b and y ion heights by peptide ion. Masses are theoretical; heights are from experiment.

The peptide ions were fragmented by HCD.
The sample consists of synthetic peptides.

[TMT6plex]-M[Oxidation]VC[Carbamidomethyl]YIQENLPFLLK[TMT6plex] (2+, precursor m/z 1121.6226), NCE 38
376.276 <91%> y1
377.206 <25%> b1
476.274 <9%> b2
489.360 <48%> y2
602.444 <28%> y3
636.305 <12%> b3
749.512 <6%> y4
799.368 <14%> b4
846.565 <100%> y5
912.452 <12%> b5
959.649 <11%> y6
1040.511 <5%> b6
1073.692 <10%> y7
1169.553 <2%> b7
1202.735 <6%> y8
1283.596 <5%> b8
1330.793 <7%> y9
1396.680 <3%> b9
1443.877 <3%> y10
1606.941 <2%> y11

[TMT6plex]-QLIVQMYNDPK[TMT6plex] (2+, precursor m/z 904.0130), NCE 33
358.229 <16%> b1
376.276 <5%> y1
471.313 <20%> b2
473.328 <100%> y2
584.397 <21%> b3
588.355 <2%> y3
683.465 <14%> b4
702.398 <2%> y4
811.524 <10%> b5
865.462 <3%> y5
942.564 <5%> b6
996.502 <3%> y6
1105.628 <2%> b7
1124.561 <3%> y7
1219.671 <1%> b8
1223.629 <3%> y8
1334.698 <12%> b9

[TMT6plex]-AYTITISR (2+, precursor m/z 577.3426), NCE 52
175.119 <100%> y1
262.151 <17%> y2
301.207 <75%> b1
375.235 <7%> y3
464.271 <56%> b2
476.283 <6%> y4
565.318 <68%> b3
589.367 <3%> y5
678.402 <13%> b4
690.414 <2%> y6
779.450 <4%> b5

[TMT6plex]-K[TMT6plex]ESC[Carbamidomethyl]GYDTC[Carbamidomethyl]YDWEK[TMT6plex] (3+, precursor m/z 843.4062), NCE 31
358.739 <9%> b2^2
376.276 <29%> y1
482.270 <5%> b4^2
505.318 <21%> y2
510.781 <4%> b5^2
592.313 <11%> b6^2
649.826 <100%> b7^2
691.398 <52%> y3
700.350 <14%> b8^2
780.365 <33%> b9^2
806.425 <30%> y4
861.897 <19%> b10^2
919.411 <84%> b11^2
969.488 <21%> y5
1012.450 <13%> b12^2
1076.971 <13%> b13^2
1129.519 <13%> y6
1230.566 <22%> y7
1298.645 <11%> b7
1345.593 <4%> y8
1565.678 <3%> y10

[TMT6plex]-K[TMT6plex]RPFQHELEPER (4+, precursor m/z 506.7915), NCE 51
175.119 <100%> y1
201.111 <2%> y3^2
248.515 <1%> b2^3
294.218 <6%> b1^2
304.162 <11%> y2
329.888 <4%> b4^3
372.268 <5%> b2^2
372.574 <8%> b5^3
401.214 <73%> y3
418.261 <5%> b6^3
420.795 <3%> b3^2
461.275 <3%> b7^3
494.329 <30%> b4^2
530.257 <11%> y4
558.358 <29%> b5^2
587.428 <4%> b1
626.888 <4%> b6^2
643.341 <18%> y5
691.409 <2%> b7^2
772.384 <8%> y6
909.442 <3%> y7
925.520 <1%> b11^2
987.650 <3%> b4
1115.709 <2%> b5

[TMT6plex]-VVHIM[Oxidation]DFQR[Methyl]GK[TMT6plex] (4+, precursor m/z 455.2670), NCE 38
283.187 <31%> b3^2
329.239 <37%> b1
339.729 <3%> b4^2
366.240 <3%> y4^2
376.276 <3%> y1
413.246 <3%> b5^2
428.307 <100%> b2
433.297 <19%> y2
439.774 <38%> y5^2
464.254 <2%> y9^3
470.760 <4%> b6^2
497.288 <23%> y6^2
544.294 <2%> b7^2
565.366 <41%> b3
570.805 <11%> y7^2
627.347 <4%> y8^2

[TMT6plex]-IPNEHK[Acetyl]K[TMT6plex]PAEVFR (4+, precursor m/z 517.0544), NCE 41
175.119 <28%> y1
322.187 <5%> y2
343.254 <100%> b1
359.698 <5%> y6^2
410.729 <12%> b5^2
421.256 <18%> y3
440.307 <2%> b2
449.943 <16%> b7^3
461.608 <3%> y9^3
482.294 <3%> b8^3
495.782 <11%> b6^2
505.973 <4%> b9^3
538.327 <58%> y7^2
548.987 <7%> b10^3
550.298 <9%> y4
554.350 <33%> b3
574.988 <3%> y12^3
621.336 <17%> y5
623.379 <48%> y8^2
674.411 <3%> b7^2
683.393 <50%> b4
691.909 <14%> y9^2
718.388 <78%> y6
756.430 <2%> y10^2
813.452 <1%> y11^2
820.451 <11%> b5
1075.646 <1%> y7

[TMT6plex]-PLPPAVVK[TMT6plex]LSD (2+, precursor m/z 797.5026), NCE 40
327.223 <10%> b1
440.307 <100%> b2
529.326 <2%> y8^2
537.360 <6%> b3
577.853 <6%> y9^2
630.926 <12%> b8^2
687.468 <3%> b9^2
691.419 <22%> y4
705.450 <10%> b5
790.487 <17%> y5
804.518 <11%> b6
889.556 <8%> y6
903.586 <6%> b7
960.593 <7%> y7
1057.646 <19%> y8
1154.698 <51%> y9
1267.782 <3%> y10

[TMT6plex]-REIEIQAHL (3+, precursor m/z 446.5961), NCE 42
132.102 <3%> y1
193.639 <5%> b1^2
258.161 <11%> b2^2
269.161 <17%> y2
314.703 <5%> b3^2
340.198 <3%> y3
379.224 <100%> b4^2
386.271 <3%> b1
435.766 <27%> b5^2
499.795 <64%> b6^2
515.314 <4%> b2
535.314 <5%> b7^2
628.398 <2%> b3
757.441 <29%> b4
870.525 <12%> b5
998.583 <5%> b6

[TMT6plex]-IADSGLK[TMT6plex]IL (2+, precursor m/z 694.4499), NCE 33
343.254 <54%> b1
414.291 <22%> b2
529.318 <95%> b3
572.361 <91%> b7^2
602.444 <13%> y3
616.350 <8%> b4
628.903 <100%> b8^2
673.372 <7%> b5
715.528 <4%> y4
772.549 <11%> y5
786.456 <10%> b6
859.581 <67%> y6
974.608 <17%> y7
1045.646 <42%> y8

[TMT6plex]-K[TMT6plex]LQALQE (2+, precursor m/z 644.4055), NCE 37
148.060 <9%> y1
276.119 <8%> y2
450.308 <100%> b4^2
506.850 <50%> b5^2
570.879 <33%> b6^2
587.428 <20%> b1
700.512 <6%> b2
828.571 <20%> b3
899.608 <15%> b4
1012.692 <8%> b5

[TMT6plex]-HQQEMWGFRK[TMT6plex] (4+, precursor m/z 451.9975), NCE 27
184.118 <11%> b1^2
248.147 <29%> b2^2
266.692 <2%> y2^2
312.177 <40%> b3^2
340.226 <3%> y3^2
367.229 <92%> b1
368.737 <40%> y4^2
376.276 <11%> y1
376.698 <40%> b4^2
437.567 <2%> y8^3
442.218 <6%> b5^2
461.777 <76%> y5^2
477.238 <2%> b9^3
480.254 <11%> y9^3
495.288 <20%> b2
527.297 <80%> y6^2
563.769 <4%> b7^2
591.818 <100%> y7^2
623.346 <3%> b3
655.847 <48%> y8^2
719.877 <6%> y9^2
752.389 <2%> b4

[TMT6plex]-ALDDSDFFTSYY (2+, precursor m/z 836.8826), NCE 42
182.081 <2%> y1
301.207 <10%> b1
345.145 <3%> y2
414.291 <6%> b2
529.318 <15%> b3
644.345 <20%> b4
731.377 <5%> b5
846.404 <100%> b6
993.473 <20%> b7
1140.541 <2%> b8

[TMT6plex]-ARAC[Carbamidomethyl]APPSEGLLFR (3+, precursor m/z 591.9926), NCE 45
175.119 <100%> y1
229.158 <36%> b2^2
264.676 <10%> b3^2
301.207 <15%> b1
303.192 <2%> y5^2
322.187 <20%> y2
344.692 <34%> b4^2
380.210 <28%> b5^2
428.737 <57%> b6^2
435.271 <11%> y3
457.308 <8%> b2
459.756 <5%> y8^2
477.263 <11%> b7^2
520.779 <24%> b8^2
528.346 <23%> b3
548.355 <5%> y4
585.300 <35%> b9^2
605.377 <51%> y5
613.811 <57%> b10^2
670.353 <8%> b11^2
688.376 <21%> b4
734.420 <17%> y6
737.385 <3%> y13^2
759.413 <20%> b5
821.452 <50%> y7
856.466 <3%> b6
918.504 <92%> y8
1015.557 <40%> y9
1040.551 <3%> b8
1086.594 <9%> y10
1169.594 <7%> b9
1226.615 <20%> b10
1246.625 <5%> y11
1317.662 <4%> y12